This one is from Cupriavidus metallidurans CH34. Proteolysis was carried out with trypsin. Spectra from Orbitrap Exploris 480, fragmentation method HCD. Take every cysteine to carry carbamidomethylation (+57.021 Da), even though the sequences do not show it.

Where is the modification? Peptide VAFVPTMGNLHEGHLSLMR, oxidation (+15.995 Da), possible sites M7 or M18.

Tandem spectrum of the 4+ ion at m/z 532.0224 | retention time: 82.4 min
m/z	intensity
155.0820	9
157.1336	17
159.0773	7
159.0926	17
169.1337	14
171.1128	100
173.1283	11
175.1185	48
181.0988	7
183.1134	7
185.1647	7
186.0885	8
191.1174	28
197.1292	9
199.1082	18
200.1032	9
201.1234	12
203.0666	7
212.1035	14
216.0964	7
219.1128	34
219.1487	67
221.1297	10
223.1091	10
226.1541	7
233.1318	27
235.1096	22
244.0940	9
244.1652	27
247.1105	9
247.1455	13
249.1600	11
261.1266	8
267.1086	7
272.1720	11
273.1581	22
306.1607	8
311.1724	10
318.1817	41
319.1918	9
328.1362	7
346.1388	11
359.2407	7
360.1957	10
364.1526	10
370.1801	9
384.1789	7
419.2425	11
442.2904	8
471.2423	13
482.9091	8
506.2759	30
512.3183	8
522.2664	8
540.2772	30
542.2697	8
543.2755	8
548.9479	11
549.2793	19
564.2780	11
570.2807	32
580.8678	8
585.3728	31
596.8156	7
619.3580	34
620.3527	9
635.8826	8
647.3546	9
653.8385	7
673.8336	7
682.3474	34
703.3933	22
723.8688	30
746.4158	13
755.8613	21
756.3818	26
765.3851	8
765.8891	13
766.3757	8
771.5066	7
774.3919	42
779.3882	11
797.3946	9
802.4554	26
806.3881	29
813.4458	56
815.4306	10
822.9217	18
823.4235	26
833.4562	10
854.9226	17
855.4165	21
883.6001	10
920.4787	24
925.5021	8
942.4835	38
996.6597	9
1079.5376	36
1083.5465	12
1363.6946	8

Localization to M7 is in line with y7 at 813.4458, y8 at 942.4835 and y9 at 1079.5376; localization to M18 is not. Answer: M7 (VAFVPTM[Oxidation]GNLHEGHLSLMR).

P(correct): 99%
Explained peaks:
171.1128	b2
813.4458	y7
175.1185	y1
774.3919	y14-CH4SO++
318.1817	b3
942.4835	y8
1079.5376	y9
619.3580	y5
682.3474	y12++
570.2807	y15+++
506.2759	y4
723.8688	y13-CH4SO++
540.2772	y9++
806.3881	y14++
823.4235	y15-CH4SO++ 13C
755.8613	y13++
855.4165	y15++ 13C
822.9217	y15-CH4SO++
854.9226	y15++
419.2425	y3
797.3946	y14-H2O++
306.1607	y2
1363.6946	y12
673.8336	y12-NH3++
596.8156	y10++
653.8385	y11++